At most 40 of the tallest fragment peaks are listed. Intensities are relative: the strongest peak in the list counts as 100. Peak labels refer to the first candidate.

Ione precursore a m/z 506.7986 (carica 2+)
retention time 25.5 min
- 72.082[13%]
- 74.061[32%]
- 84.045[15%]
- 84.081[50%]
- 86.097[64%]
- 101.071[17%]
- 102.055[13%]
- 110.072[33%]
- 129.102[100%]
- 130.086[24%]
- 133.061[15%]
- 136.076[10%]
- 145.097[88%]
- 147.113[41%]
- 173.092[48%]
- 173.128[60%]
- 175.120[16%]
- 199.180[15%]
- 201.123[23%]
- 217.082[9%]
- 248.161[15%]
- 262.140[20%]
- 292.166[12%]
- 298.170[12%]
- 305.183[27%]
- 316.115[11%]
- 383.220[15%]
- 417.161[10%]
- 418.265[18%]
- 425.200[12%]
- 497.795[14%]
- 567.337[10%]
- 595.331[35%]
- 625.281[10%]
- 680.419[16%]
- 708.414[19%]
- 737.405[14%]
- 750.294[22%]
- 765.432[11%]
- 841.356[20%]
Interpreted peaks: y1 147.113 | y2 248.161 | y3 305.183 | y4 418.265 | b5 595.331 | b5(2+) 298.170 | b6 708.414 | b7 765.432 | b7(2+) 383.220 | y1-H2O 129.102 | y1-NH3 130.086 | y4-NH3(2+) 201.123 | a5 567.337 | a6 680.419 | prec-H2O(2+) 497.795 | immonium T 74.061 | immonium K-NH3 84.081 | immonium L/I 86.097 | immonium H 110.072
Potential peptides: {"RLTSHLGTK": "99%"}
Modifications: none
Calculated monoisotopic mass: 1011.5825 Da
Protein: Adenomatous polyposis coli protein (Apc, Q61315)
Species: Mus musculus
Residues whose order the peaks leave open: R1-H5

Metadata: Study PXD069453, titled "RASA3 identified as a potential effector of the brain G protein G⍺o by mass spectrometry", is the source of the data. In terms of species, the sample is from Mus musculus. Experimental condition: material: whole brain lysate immunoprecipitate; treatment: control IgG IP; extract: gel plug in-gel tryptic digest. Digestion protease: trypsin. Measured on Q Exactive Plus (HCD).